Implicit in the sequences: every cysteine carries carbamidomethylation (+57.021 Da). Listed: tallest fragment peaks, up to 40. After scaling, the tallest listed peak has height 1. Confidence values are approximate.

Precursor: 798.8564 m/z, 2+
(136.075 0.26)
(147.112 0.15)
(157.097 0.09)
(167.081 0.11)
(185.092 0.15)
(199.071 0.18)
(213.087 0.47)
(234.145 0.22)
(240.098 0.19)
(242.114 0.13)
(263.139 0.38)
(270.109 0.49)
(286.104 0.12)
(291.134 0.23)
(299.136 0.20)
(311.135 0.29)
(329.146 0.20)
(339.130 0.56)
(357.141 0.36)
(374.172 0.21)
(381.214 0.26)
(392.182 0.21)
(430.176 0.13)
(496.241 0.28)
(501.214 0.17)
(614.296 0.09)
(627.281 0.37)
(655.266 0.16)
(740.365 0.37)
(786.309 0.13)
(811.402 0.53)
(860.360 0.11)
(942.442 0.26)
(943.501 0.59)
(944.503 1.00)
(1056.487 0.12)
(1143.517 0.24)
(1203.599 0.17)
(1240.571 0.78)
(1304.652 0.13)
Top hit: [Delta:H(2)C(2)]-ADGSPSNMALMDFSK
ID confidence: 0.90
Next best: none found
Precursor mass error: +1.4 ppm; Bonds covered: 13 of 14; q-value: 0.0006; Protein's organism: Flavobacterium johnsoniae; Stretches of unproven order: A1-D2
Fragment assignments:
y11+ 1240.57
b4-H2O+ 339.13
y7+ 811.40
b3+ 270.11
b2+ 213.09
y5+ 627.28
y6+ 740.37
b4+ 357.14
y4+ 496.24
y3+ 381.21
y8+ 942.44
y10+ 1143.52
y2+ 234.15
a4+ 329.15
int. PSN 299.14
int. PSNMA 501.21
b7+ 655.27
a2+ 185.09
y1+ 147.11
a3+ 242.11
b8+ 786.31
int. PSNM 430.18
y9+ 1056.49
int. PSNMAL 614.30

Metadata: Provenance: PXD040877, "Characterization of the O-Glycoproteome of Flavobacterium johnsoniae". Material from Flavobacterium johnsoniae UW101 was analysed. Recorded for this sample: strain: UW101; extract: SDS-PAGE gel bands, trypsin digest. Digestion: trypsin. What were the spectra measured on? Orbitrap Fusion Lumos.